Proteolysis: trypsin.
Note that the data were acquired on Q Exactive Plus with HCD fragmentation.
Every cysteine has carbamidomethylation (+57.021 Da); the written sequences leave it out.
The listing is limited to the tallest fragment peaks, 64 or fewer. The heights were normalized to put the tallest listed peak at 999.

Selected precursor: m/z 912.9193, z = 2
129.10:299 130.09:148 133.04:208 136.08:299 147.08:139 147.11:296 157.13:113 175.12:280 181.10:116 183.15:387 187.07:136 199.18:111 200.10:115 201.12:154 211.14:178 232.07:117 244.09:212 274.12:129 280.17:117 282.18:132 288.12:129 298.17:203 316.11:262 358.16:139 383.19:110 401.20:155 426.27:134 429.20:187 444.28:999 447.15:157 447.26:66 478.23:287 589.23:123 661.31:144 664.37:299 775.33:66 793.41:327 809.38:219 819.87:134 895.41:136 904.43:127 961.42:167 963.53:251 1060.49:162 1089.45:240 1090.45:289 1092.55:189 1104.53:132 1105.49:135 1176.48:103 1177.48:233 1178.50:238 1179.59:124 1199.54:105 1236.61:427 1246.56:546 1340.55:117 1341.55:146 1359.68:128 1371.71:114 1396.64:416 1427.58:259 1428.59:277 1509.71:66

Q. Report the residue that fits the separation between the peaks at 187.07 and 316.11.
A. A residue mass of 129.04, that of glutamate (E), matches the observed gap of 129.04.

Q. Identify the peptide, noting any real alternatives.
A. AN[+0.9840]ELCGSEGIEGYPTVK
Reliability: 98%
Competing matches: none found

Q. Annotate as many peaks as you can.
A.
129.10	y1-H2O
130.09	y1-NH3
133.04	Imm-C(cam)
136.08	Imm-Y
147.11	y1
187.07	b2
280.17	PTV-H2O internal
288.12	a3
298.17	PTV internal
316.11	b3
358.16	N[+0.9840]EL internal
401.20	a4
426.27	y4-H2O
429.20	b4
444.28	y4
589.23	b5
664.37	y6
793.41	y7
963.53	y9
1092.55	y10
1179.59	y11
1236.61	y12
1396.64	y13
1509.71	y14

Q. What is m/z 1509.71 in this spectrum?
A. The peak at m/z 1509.71 comes from y14, that is, the last 14 residues (LCGSEGIEGYPTVK), charge 1+.

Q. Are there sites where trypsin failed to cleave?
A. The peptide contains none.

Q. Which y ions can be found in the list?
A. y1, y4, y6, y7, y9, y10, y11, y12, y13 and y14.

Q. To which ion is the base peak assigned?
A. At m/z 444.28 the ion is y4, which denotes the last 4 residues (PTVK), charge 1+.